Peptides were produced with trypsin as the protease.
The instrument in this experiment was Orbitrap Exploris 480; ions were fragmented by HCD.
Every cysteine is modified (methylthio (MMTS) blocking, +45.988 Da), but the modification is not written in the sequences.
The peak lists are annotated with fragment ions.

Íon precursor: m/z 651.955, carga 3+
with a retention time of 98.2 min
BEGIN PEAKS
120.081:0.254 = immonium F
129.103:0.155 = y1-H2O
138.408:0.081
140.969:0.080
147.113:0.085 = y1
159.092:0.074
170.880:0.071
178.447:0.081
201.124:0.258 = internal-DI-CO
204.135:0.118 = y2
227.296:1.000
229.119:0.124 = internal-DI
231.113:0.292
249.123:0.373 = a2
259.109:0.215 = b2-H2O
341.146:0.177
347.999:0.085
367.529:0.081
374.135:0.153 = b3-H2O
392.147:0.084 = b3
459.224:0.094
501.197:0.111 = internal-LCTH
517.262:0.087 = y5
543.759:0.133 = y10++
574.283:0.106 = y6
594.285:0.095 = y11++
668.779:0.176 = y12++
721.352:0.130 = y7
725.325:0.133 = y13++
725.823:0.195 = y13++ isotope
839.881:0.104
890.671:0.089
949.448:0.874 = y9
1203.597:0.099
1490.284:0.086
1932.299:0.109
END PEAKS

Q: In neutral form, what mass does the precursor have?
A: From (m/z − 1.00728) × 3 we get 1952.843 Da.

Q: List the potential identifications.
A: EFDILCTHPMFGPESGK
Reliability: firm, 99%